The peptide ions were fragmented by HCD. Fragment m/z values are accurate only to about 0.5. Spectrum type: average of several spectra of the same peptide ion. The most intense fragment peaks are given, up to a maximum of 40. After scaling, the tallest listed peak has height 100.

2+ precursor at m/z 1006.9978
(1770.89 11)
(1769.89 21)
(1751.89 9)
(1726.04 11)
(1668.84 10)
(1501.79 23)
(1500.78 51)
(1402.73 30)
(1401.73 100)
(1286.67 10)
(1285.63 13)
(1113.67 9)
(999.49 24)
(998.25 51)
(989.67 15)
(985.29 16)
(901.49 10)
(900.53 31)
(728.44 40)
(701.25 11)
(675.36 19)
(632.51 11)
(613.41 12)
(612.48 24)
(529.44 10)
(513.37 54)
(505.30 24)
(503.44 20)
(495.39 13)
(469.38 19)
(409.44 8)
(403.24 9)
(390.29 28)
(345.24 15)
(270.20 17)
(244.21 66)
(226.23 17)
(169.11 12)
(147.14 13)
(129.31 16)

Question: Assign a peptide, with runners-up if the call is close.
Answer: RLQSQDGDVTGEDVPATPK, 0.99

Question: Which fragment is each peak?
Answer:
1401.73	b13
244.21	y2
513.37	y5
1500.78	b14
998.25	prec-18^2+
728.44	b6
900.53	b8
1402.73	b13 isotope
612.48	y6
1501.79	b14 isotope
1769.89	b17
270.20	b2
226.23	y2-18
129.31	a1 or y1-18
345.24	y3
147.14	y1
495.39	y5-18
1285.63	y13
613.41	b5
1770.89	b17 isotope
701.25	y14^2+ or b13^2+
1668.84	b16
901.49	b8 isotope
1286.67	b12
1751.89	b17-18
1113.67	y11

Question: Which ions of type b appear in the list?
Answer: b2, b5, b6, b8, b12, b13, b14, b16 and b17.

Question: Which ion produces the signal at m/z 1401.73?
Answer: The peak at m/z 1401.73 is assigned to b13, which represents the first 13 residues (RLQSQDGDVTGED), charge 1+.

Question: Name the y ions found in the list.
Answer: y1, y2, y3, y5, y6, y11 and y13.